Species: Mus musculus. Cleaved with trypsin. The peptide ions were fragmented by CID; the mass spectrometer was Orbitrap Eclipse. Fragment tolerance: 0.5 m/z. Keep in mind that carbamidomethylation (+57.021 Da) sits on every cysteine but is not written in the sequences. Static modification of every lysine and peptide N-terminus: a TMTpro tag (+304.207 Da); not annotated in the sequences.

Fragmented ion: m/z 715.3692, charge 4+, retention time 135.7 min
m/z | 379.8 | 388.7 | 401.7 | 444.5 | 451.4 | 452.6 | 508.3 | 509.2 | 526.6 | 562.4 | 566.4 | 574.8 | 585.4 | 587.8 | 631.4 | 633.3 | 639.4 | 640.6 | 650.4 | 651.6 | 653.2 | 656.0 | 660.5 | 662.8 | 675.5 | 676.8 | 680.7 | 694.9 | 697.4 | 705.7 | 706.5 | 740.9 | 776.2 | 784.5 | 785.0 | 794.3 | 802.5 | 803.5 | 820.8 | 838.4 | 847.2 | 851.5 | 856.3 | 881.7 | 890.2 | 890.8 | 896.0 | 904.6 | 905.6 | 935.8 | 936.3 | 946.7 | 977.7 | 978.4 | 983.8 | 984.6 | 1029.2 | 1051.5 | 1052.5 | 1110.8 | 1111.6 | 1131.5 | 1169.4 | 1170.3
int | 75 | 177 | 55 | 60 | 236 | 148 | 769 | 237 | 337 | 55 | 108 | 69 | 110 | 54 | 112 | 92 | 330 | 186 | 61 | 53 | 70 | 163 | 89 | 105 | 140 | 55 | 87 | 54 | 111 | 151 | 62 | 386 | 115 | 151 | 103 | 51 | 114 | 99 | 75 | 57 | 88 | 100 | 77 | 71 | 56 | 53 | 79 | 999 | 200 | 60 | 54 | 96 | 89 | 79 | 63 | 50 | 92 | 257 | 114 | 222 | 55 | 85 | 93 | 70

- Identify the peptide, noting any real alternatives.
  LGSLTQFPNFETACWYMGK
Assignment confidence: 0.99

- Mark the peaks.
  451.4 y1, 508.3 y2, 639.4 y3, 802.5 y4, 401.7 y4^2+, 562.4 b3, 675.5 b4, 1051.5 b7, 526.6 b7^2+, 705.7 b10^2+, 1029.2 b15^2+, 1110.8 b16^2+, 784.5 y4-H2O, 904.6 b6 or y12^2+, 509.2 y2 13C, 1052.5 b7 13C

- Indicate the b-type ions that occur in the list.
  b3, b4, b7, b10, b15 and b16.

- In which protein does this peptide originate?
  Lysine-specific demethylase PHF2 (Phf2, Q9WTU0), residues 357 to 375.